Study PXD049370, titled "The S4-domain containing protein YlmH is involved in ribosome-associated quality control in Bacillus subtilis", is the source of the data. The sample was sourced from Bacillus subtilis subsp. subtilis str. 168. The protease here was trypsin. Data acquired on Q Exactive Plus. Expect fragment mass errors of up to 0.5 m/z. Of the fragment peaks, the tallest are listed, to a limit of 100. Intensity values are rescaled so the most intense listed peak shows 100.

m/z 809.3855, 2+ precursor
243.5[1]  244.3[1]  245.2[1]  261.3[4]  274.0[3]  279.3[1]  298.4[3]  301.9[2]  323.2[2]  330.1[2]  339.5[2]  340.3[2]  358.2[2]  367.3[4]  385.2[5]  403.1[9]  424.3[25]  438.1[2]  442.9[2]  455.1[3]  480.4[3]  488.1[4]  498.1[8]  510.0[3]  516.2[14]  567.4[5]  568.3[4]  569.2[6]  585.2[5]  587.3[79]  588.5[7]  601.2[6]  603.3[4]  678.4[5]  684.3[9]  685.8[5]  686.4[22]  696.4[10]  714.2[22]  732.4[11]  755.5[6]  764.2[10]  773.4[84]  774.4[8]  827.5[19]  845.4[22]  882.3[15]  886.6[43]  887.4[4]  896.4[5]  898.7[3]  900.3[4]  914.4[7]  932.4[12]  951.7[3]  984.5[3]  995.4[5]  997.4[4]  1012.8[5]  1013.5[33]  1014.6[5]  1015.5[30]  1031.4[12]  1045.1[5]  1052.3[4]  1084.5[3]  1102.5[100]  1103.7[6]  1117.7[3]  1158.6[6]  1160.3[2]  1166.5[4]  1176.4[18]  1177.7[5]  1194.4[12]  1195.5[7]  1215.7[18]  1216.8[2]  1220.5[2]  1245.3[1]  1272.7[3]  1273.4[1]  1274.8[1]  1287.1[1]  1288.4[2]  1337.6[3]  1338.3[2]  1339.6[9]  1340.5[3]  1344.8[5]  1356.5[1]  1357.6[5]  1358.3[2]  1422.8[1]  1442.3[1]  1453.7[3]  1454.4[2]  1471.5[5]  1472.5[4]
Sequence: TGDELSELSVYYNK, confident
PTMs: none
Molecular formula: C71H108N16O27
Theoretical neutral mass: 1616.7570 Da
Bonds covered: 11 of 13
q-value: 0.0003
Assignments:
1102.5 → y9
773.4 → y6
587.3 → y4
886.6 → y7
1013.5 → b10-H2O
1015.5 → y8
424.3 → y3
714.2 → b7-H2O
845.4 → b8
686.4 → y5
827.5 → b8-H2O
1176.4 → b11-H2O
1215.7 → y10
516.2 → b5
932.4 → b9
1194.4 → b11
1031.4 → b10
732.4 → b7
403.1 → b4
1339.6 → b12-H2O
498.1 → b5-H2O
774.4 → y6 M+1
914.4 → b9-H2O
588.5 → y4 M+1
1195.5 → b11 M+1
1103.7 → y9 M+1
569.2 → y4-H2O
1471.5 → b13
1014.6 → b10-H2O M+1
1357.6 → b12
585.2 → b6-H2O
385.2 → b4-H2O
1344.8 → y11
1472.5 → b13 M+1
603.3 → b6
261.3 → y2
887.4 → y7 M+1
274.0 → b3
1084.5 → y9-H2O
1453.7 → b13-H2O
1340.5 → b12-H2O M+1
1216.8 → y10 M+1